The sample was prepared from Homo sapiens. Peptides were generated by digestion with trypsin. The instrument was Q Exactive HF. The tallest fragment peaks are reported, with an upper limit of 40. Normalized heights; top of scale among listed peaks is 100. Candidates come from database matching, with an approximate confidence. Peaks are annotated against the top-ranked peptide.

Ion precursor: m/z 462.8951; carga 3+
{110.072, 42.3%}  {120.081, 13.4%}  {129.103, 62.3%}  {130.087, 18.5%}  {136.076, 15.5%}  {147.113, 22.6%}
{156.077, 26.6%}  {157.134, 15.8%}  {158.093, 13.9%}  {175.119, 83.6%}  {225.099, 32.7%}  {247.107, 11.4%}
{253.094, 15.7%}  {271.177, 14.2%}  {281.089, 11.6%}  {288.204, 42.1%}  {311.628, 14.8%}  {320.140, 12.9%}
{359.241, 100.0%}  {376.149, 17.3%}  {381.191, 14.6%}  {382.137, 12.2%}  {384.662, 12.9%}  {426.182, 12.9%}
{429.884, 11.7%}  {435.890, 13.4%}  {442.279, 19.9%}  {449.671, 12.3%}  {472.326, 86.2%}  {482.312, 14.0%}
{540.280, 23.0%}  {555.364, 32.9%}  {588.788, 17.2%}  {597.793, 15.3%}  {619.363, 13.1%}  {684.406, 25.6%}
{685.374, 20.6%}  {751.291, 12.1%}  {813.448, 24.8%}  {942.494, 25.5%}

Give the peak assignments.
175.12 is y1, 288.20 is y2, 359.24 is y3, 472.33 is y4, 619.36 is y5, 381.19 is b3, 320.14 is b5++, 384.66 is b6++, 158.09 is y1-NH3, 271.18 is y2-NH3, 555.36 is y5-CH4SO, 684.41 is y6-CH4SO, 813.45 is y7-CH4SO, 942.49 is y8-CH4SO, 247.11 is b4-NH3++, 311.63 is b5-NH3++, 751.29 is b6-NH3, 376.15 is b6-NH3++, 449.67 is b7-NH3++, 225.10 is internal N(deam)H-CO, 253.09 is internal N(deam)H, 382.14 is internal N(deam)HE, 110.07 is H immonium

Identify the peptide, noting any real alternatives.
KN(deam)HEEEM(ox)LALR - 0.95

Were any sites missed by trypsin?
Count: 1. Location: after K1.

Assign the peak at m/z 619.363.
m/z 619.363 is labelled y5, which refers to the last 5 residues (MLALR), charge 1+.

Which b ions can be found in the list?
b3, b5 and b6.